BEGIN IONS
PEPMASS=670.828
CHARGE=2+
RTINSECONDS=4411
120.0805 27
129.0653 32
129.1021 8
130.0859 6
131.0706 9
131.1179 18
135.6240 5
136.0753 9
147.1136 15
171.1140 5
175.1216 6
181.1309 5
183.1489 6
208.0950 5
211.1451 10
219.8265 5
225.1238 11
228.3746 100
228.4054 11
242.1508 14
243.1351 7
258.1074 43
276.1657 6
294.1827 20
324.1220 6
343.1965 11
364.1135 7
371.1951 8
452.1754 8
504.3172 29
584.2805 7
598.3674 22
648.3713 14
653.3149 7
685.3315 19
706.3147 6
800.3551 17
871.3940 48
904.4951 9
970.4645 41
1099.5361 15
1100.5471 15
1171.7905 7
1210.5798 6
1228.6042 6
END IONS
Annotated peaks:
y(4): 584.2805
y(5): 685.3315
y(6): 800.3551
y(7): 871.3940
y(8): 970.4645
b(2): 129.0653
b(3): 258.1074
b(4): 371.1951
a(4): 343.1965
imm. F: 120.0805
Top hit: GAEIVADTFRDF - 0.99
PTMs: none | Elemental formula: C60H89N15O20 | Calculated monoisotopic mass: 1339.6408 Da | Intensity explained: 37% | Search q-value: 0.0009 | Order taken from the database: G1-A2, F9-F12

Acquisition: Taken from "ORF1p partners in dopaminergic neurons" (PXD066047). Organisms in this study: Homo sapiens and Mus musculus. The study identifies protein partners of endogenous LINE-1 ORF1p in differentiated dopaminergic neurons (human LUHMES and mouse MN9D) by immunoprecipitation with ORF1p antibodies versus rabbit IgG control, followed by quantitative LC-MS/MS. Enzyme: trypsin. Precursors were fragmented using HCD; instrument: Orbitrap Exploris 480.